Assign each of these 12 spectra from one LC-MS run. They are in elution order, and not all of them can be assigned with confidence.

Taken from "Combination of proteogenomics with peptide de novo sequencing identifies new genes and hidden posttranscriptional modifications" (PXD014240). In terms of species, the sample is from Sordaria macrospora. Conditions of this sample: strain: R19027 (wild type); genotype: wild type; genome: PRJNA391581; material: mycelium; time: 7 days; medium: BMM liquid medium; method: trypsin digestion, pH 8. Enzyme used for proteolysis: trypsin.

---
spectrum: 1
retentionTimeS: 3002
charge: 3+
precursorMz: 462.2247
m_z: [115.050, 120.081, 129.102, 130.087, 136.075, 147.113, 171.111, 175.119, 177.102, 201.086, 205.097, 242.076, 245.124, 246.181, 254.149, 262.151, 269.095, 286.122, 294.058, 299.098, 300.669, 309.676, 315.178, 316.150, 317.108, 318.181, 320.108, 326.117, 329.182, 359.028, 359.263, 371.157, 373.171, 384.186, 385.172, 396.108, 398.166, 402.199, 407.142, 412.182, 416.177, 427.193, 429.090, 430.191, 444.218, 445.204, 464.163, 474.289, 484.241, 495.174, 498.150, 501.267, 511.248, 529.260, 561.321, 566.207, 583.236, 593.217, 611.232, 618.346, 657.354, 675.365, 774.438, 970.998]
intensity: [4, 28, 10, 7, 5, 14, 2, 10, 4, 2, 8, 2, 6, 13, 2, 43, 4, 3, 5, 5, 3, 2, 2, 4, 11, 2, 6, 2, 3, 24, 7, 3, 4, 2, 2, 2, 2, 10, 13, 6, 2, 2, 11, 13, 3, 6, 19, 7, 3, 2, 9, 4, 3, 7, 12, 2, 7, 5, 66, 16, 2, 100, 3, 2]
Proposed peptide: C[Cysteinyl]AIGFVGGSDLVK
Probability correct: 85%
Other candidates: something unlisted 15%
Elemental formula: C59H97N15O19S2
Calculated monoisotopic mass: 1383.6527 Da
Precursor error: -0.3 ppm
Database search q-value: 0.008
Taxon: Sordaria macrospora
What each peak is: 115.050 is GG internal, 120.081 is imm F, 129.102 is y1-H2O, 130.087 is y1-NH3, 147.113 is y1, 171.111 is IG internal, 177.102 is GF-CO internal, 205.097 is GF internal, 246.181 is y2, 294.058 is b2, 300.669 is y6-H2O(2+), 309.676 is y6(2+), 316.150 is SDL internal, 317.108 is GGSD internal, 318.181 is IGF internal, 329.182 is y7-H2O(2+), 359.263 is y3, 373.171 is GSDL internal, 407.142 is b3, 464.163 is b4, 474.289 is y4, 561.321 is y5, 583.236 is a5, 593.217 is b5-H2O, 611.232 is b5, 618.346 is y6, 657.354 is y7-H2O, 675.365 is y7, 774.438 is y8

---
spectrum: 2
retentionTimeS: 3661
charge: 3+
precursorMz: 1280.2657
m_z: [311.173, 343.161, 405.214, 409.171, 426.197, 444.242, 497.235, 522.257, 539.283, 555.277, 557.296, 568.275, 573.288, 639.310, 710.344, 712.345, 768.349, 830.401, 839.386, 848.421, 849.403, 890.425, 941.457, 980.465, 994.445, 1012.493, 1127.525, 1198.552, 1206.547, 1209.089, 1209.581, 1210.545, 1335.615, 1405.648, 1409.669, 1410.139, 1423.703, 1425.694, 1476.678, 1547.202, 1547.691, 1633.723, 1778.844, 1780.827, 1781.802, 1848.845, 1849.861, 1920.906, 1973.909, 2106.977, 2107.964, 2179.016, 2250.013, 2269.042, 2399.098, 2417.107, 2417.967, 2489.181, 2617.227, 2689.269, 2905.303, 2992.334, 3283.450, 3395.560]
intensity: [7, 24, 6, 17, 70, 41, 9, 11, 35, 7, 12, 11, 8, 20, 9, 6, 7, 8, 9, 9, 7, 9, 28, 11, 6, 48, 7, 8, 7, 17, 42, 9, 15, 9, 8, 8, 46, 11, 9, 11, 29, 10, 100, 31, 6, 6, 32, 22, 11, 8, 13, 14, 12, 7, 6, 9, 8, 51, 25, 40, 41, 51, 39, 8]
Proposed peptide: DNLTLW[Trp->Kynurenin]TSSEAEAPAAAGEAAPEEPKADAPAAEEPKAE
Probability correct: 40%
Other candidates: something unlisted 60%
What each peak is: 311.173 is APAA internal, 343.161 is b3, 405.214 is TLW[Trp->Kynurenin] internal, 426.197 is b4-H2O, 444.242 is y4, 497.235 is PAAAGE internal, 539.283 is b5-H2O, 555.277 is y5-H2O, 557.296 is b5, 573.288 is y5, 712.345 is y14(2+), 830.401 is b7-H2O, 848.421 is b7, 941.457 is y9, 1012.493 is y10, 1127.525 is y11, 1198.552 is y12, 1209.089 is y25(2+), 1209.581 is y25(2+)+i, 1335.615 is y28-H2O(2+), 1405.648 is b28-NH3(2+), 1423.703 is y14, 1633.723 is b33(2+), 1778.844 is y17, 1849.861 is y18, 1920.906 is y19, 2106.977 is y21, 2107.964 is y21+i, 2269.042 is b23-H2O, 2399.098 is b24-NH3, 2417.107 is y25, 2617.227 is y27, 3395.560 is b34

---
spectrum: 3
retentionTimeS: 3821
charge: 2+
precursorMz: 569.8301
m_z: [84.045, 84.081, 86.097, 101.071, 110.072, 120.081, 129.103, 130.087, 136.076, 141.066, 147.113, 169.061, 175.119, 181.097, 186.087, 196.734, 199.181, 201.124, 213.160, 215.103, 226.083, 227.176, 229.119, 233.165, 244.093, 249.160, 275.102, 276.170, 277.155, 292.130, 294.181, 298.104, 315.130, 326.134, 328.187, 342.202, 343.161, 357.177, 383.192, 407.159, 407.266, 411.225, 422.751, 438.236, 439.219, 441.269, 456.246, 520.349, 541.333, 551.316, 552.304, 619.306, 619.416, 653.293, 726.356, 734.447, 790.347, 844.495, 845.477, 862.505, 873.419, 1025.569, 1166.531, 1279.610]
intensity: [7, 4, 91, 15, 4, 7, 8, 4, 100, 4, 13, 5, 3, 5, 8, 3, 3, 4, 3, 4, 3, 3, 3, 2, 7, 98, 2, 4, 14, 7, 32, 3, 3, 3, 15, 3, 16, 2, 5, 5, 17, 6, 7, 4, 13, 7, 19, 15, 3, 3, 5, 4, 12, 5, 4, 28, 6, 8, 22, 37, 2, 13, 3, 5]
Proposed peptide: LYQDVLIFK
Probability correct: 99%
Elemental formula: C56H87N11O14
Calculated monoisotopic mass: 1137.6434 Da
Precursor error: +2.0 ppm
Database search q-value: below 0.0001
Taxon: Sordaria macrospora
Cleavage: one end was not made by the enzyme
What each peak is: 84.045 is imm Q-NH3, 84.081 is imm K-NH3, 86.097 is imm L/I, 101.071 is imm Q, 120.081 is imm F, 129.103 is y1-H2O, 130.087 is y1-NH3, 136.076 is imm Y, 147.113 is y1, 199.181 is LI-CO internal, 213.160 is VL internal, 215.103 is DV internal, 227.176 is LI internal, 244.093 is QD internal, 249.160 is a2, 276.170 is y2-H2O, 277.155 is b2, 292.130 is YQ internal, 294.181 is y2, 328.187 is DVL internal, 343.161 is QDV internal, 407.159 is YQD internal, 407.266 is y3, 422.751 is y7-H2O(2+), 441.269 is DVLI internal, 456.246 is QDVL internal, 520.349 is y4, 619.306 is b5, 619.416 is y5, 734.447 is y6, 844.495 is y7-H2O, 845.477 is b7, 862.505 is y7, 1025.569 is y8

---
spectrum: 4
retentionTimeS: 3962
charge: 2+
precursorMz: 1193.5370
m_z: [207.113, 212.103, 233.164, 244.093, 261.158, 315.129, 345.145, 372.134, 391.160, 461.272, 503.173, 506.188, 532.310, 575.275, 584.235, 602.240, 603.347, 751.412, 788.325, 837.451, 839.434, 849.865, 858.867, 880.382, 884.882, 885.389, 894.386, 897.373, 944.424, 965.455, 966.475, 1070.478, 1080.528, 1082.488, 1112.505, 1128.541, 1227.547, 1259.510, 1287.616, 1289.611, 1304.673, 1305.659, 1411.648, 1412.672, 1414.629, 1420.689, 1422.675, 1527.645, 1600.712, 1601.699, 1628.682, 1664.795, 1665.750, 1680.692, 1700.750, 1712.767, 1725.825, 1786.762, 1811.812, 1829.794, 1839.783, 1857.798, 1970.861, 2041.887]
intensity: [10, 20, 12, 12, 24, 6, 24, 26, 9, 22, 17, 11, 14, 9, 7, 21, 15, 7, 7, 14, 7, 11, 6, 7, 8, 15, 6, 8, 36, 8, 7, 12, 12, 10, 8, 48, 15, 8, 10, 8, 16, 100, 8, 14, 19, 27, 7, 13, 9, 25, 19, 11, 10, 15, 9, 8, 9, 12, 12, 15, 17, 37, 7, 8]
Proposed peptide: ALPNC[Carbamidomethyl]MVWRPADGNETSAAYY
Probability correct: 80%
Other candidates: something unlisted 20%
What each peak is: 345.145 is y2, 1128.541 is b9, 1411.648 is b12, 1414.629 is y13, 1600.712 is y14, 1970.861 is b18, 2041.887 is b19

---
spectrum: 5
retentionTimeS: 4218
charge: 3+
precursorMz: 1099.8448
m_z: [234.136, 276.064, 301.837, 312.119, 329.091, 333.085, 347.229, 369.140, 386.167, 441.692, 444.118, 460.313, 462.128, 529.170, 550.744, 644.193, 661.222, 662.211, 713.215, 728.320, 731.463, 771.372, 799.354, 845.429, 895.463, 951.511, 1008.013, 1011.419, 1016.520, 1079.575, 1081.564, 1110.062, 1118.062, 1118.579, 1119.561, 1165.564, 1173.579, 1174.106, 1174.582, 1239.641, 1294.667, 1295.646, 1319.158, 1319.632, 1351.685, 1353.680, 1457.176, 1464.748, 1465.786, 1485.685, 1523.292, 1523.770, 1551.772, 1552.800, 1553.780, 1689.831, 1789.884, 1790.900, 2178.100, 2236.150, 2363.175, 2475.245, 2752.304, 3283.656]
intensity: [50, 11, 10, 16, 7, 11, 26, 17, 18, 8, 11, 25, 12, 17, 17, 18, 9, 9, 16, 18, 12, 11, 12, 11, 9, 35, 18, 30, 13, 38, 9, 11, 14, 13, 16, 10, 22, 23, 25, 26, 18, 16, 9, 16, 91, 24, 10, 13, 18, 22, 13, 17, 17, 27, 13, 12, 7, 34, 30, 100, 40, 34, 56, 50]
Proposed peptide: EAEGC[Carbamidomethyl]DC[Carbamidomethyl]LQGFQITHSLGGGTGAGM[Dioxidation]GTLLISK
Probability correct: 40%
Other candidates: something unlisted 60%
What each peak is: 312.119 is b3-H2O, 333.085 is GC[Carbamidomethyl]D internal, 347.229 is y3, 369.140 is b4-H2O, 460.313 is y4, 462.128 is EGC[Carbamidomethyl]D internal, 529.170 is b5-H2O, 644.193 is b6-H2O, 662.211 is b6, 731.463 is y7, 895.463 is y19(2+), 951.511 is y9, 1079.575 is y11, 1118.062 is y23(2+), 1173.579 is y24-NH3(2+), 1294.667 is y14, 1351.685 is y15, 1464.748 is y16, 1789.884 is y19, 2178.100 is y22, 2363.175 is y24

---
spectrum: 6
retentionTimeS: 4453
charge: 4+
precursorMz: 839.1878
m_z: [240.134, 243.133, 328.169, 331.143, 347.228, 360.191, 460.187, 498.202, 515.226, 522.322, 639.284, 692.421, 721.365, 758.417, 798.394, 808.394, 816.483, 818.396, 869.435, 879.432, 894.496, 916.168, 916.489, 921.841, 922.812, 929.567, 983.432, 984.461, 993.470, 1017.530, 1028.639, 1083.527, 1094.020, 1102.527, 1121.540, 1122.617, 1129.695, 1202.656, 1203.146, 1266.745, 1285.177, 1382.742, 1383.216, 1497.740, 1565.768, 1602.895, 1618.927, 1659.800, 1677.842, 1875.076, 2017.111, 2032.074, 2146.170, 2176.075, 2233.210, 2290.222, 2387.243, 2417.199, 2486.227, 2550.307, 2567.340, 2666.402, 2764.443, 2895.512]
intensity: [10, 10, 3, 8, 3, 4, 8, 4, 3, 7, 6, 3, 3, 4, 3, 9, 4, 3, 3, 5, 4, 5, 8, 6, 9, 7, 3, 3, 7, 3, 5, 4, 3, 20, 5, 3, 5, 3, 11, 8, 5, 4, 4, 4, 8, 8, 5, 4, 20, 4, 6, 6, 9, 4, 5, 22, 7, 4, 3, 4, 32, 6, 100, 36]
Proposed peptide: none found

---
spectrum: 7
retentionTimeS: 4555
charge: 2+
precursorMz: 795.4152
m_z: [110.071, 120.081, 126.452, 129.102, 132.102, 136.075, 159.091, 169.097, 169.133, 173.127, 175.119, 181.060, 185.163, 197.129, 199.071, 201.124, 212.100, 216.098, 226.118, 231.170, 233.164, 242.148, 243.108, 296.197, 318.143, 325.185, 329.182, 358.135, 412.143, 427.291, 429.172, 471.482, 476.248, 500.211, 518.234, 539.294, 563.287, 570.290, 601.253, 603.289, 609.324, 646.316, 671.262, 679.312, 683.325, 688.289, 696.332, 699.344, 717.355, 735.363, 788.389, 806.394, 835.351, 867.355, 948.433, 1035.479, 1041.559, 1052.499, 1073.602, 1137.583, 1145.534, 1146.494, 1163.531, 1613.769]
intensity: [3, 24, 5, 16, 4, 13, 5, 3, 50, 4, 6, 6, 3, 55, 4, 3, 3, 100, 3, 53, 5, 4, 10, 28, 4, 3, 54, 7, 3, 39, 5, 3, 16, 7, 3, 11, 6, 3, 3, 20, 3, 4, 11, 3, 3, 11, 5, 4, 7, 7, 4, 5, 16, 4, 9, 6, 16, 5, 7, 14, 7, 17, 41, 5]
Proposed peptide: SQIFSTAADNQPVVL
Probability correct: 99%
Elemental formula: C70H112N18O24
Calculated monoisotopic mass: 1588.8097 Da
Precursor error: +3.9 ppm
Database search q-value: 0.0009
Taxon: Sordaria macrospora
Cleavage: one end was not made by the enzyme
What each peak is: 120.081 is imm F, 132.102 is y1, 169.133 is PV-CO internal, 197.129 is PV internal, 199.071 is b2-NH3, 216.098 is b2, 226.118 is QP internal, 231.170 is y2, 242.148 is QI internal, 243.108 is NQ internal, 296.197 is PVV internal, 325.185 is QPV internal, 329.182 is b3, 358.135 is DNQ internal, 427.291 is y4, 429.172 is ADNQ internal, 476.248 is b4, 563.287 is b5, 646.316 is b6-H2O, 717.355 is b7-H2O, 735.363 is b7, 788.389 is b8-H2O, 1035.479 is b10, 1163.531 is b11

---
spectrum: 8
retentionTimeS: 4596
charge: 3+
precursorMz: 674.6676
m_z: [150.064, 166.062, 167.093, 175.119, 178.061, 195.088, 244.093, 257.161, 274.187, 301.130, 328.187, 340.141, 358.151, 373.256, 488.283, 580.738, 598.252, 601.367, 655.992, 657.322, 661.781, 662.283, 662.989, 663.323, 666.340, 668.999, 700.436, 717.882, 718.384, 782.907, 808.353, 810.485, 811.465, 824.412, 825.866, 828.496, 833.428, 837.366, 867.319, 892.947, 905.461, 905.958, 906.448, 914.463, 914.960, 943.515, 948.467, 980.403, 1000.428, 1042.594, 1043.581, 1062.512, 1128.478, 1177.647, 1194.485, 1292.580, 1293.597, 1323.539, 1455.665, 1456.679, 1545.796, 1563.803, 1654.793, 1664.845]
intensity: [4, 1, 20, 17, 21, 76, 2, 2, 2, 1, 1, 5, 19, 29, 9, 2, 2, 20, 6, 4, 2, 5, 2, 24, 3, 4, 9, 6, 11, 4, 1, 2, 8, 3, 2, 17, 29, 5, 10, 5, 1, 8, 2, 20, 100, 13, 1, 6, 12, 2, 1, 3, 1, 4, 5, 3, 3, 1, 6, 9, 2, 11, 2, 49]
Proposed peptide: GHYTEGAELVDQVLDVVR with a sodium ion in place of a proton (+21.982 Da) (unlocalised)
Probability correct: 90%
What each peak is: 167.093 is a2, 175.119 is y1, 195.088 is b2, 244.093 is DQ internal, 257.161 is y2-NH3, 274.187 is y2, 301.130 is HY internal, 328.187 is LVD internal, 340.141 is b3-H2O, 358.151 is b3, 373.256 is y3, 488.283 is y4, 601.367 is y5, 661.781 is b12(2+), 668.999 is precursor-NH3(3+), 700.436 is y6, 717.882 is y13(2+), 810.485 is y7-H2O, 811.465 is y7-NH3, 824.412 is y15-NH3(2+), 828.496 is y7, 867.319 is b8, 905.461 is y16-H2O(2+), 914.463 is y16(2+), 943.515 is y8, 980.403 is b9, 1042.594 is y9, 1545.796 is y14-H2O, 1563.803 is y14, 1664.845 is y15

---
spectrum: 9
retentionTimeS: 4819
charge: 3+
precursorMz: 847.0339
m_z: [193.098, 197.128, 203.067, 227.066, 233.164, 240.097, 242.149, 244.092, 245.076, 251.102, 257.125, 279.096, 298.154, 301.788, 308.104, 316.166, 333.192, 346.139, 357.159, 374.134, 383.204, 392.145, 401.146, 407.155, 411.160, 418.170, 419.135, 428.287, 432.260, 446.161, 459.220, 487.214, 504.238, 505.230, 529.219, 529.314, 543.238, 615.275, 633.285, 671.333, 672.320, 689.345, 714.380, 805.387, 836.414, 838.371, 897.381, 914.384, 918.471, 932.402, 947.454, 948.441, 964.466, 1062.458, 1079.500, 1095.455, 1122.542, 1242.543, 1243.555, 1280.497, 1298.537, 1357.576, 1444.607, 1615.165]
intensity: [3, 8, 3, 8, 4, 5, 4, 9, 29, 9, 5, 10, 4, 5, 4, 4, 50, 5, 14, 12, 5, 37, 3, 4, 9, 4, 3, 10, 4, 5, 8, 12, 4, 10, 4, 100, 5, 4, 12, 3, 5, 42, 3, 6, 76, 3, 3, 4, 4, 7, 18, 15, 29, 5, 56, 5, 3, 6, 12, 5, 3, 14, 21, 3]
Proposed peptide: EDFLQQNGYSDYDQFC[Carbamidomethyl]PVWK
Probability correct: 75%
Other candidates: something unlisted 25%
What each peak is: 197.128 is PV internal, 203.067 is SD internal, 227.066 is b2-H2O, 242.149 is LQ internal, 244.092 is DQ internal, 245.076 is b2, 251.102 is YS internal, 257.125 is QQ internal, 279.096 is DY internal, 308.104 is FC[Carbamidomethyl] internal, 316.166 is y2-NH3, 333.192 is y2, 357.159 is C[Carbamidomethyl]PV internal, 374.134 is b3-H2O, 383.204 is PVW internal, 392.145 is b3, 407.155 is YDQ internal, 432.260 is y3, 487.214 is b4-H2O, 505.230 is b4, 529.314 is y4, 543.238 is C[Carbamidomethyl]PVW internal, 615.275 is b5-H2O, 633.285 is b5, 672.320 is y5-NH3, 689.345 is y5, 836.414 is y6, 914.384 is b8-H2O, 932.402 is b8, 947.454 is y7-NH3, 964.466 is y7, 1062.458 is y8-NH3, 1079.500 is y8, 1095.455 is b9, 1242.543 is y9, 1280.497 is b11-NH3, 1357.576 is y10, 1444.607 is y11

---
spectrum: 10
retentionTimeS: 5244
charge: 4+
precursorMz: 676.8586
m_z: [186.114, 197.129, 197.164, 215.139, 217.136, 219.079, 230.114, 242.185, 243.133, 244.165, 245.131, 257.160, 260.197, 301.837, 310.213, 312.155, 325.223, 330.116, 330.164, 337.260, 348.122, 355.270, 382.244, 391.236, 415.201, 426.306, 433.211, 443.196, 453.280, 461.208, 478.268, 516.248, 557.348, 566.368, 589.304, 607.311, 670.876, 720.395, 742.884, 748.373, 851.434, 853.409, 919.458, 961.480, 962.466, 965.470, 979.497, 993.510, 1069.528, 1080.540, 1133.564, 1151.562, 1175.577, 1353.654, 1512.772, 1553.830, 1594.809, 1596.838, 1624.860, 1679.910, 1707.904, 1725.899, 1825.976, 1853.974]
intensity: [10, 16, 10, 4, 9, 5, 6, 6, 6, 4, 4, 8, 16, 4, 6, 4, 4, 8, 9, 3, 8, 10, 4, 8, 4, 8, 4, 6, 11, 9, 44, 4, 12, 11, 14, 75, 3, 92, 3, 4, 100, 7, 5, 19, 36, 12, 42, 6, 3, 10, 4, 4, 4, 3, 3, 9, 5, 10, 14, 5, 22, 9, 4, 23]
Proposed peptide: IIAMC[Carbamidomethyl]NIAGKPVIC[Carbamidomethyl]ALQMLESMIK
Probability correct: 40%
Other candidates: something unlisted 60%
What each peak is: 197.129 is PV internal, 215.139 is LE-CO internal, 217.136 is ML-CO internal, 219.079 is SM internal, 242.185 is y2-H2O, 243.133 is LE internal, 245.131 is ML internal, 257.160 is AGK internal, 260.197 is y2, 310.213 is PVI internal, 312.155 is LES-H2O internal, 325.223 is KPV internal, 330.164 is LES internal, 348.122 is ESM internal, 382.244 is GKPV internal, 391.236 is y3, 461.208 is MLES internal, 478.268 is y4, 589.304 is y5-H2O, 607.311 is y5, 720.395 is y6, 851.434 is y7, 961.480 is y8-H2O, 962.466 is y8-NH3, 979.497 is y8, 1707.904 is b16-H2O, 1825.976 is a17, 1853.974 is b17

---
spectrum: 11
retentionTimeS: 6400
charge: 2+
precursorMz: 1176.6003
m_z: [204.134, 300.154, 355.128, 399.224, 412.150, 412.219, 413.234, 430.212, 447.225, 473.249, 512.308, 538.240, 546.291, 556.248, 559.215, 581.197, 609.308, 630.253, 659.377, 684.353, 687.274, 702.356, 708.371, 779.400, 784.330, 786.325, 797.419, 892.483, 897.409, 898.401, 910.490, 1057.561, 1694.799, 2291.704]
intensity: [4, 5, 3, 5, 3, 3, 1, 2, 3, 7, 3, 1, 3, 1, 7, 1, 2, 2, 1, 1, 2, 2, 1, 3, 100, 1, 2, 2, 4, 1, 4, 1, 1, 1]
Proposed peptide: VLDALFPSVQGGTVAIPGAFGC[Trioxidation]GK
Probability correct: 40%
Other candidates: something unlisted 60%
What each peak is: 204.134 is y2, 300.154 is LDA internal, 355.128 is y3, 399.224 is b4, 412.150 is y4, 412.219 is PSVQ internal, 447.225 is DALF internal, 512.308 is b5, 559.215 is y5, 630.253 is y6, 659.377 is b6, 687.274 is y7, 784.330 is y8, 897.409 is y9

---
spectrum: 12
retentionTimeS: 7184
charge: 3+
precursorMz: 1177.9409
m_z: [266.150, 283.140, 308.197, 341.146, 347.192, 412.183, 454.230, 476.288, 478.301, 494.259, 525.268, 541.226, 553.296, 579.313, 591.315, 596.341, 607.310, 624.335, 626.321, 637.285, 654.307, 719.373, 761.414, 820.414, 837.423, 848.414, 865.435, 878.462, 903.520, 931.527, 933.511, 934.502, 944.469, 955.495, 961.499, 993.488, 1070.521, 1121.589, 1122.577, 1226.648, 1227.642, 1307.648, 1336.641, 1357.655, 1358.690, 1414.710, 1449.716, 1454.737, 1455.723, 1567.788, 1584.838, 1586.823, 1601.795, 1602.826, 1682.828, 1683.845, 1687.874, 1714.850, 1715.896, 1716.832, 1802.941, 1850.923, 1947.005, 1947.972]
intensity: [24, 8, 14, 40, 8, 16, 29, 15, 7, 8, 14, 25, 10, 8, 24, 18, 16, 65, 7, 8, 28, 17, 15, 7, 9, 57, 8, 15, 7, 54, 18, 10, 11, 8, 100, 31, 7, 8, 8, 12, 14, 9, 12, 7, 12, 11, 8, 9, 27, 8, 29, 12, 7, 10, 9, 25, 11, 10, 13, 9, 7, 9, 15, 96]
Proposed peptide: VAPDQLPPLPANEELPPAPIDSSIDKWFFISGA
Probability correct: 90%
Elemental formula: C165H247N37O49
Calculated monoisotopic mass: 3530.7973 Da
Precursor error: +1.0 ppm
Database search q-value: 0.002
Taxon: Sordaria macrospora
Cleavage: one end was not made by the enzyme
What each peak is: 266.150 is PPA internal, 283.140 is PAN internal, 308.197 is LPP internal, 341.146 is PDQ internal, 347.192 is y4, 412.183 is APDQ internal, 454.230 is PDQL internal, 494.259 is y5, 541.226 is PANEE internal, 591.315 is PPAPID internal, 596.341 is a6, 607.310 is b6-NH3, 624.335 is b6, 654.307 is PANEEL internal, 903.520 is a9, 931.527 is b9, 955.495 is y8, 1070.521 is y9, 1357.655 is y12, 1454.737 is y27(2+), 1567.788 is b15-NH3, 1584.838 is b15, 1682.828 is y15, 1716.832 is y32(2+), 1850.923 is y17, 1947.005 is b19, 1947.972 is y18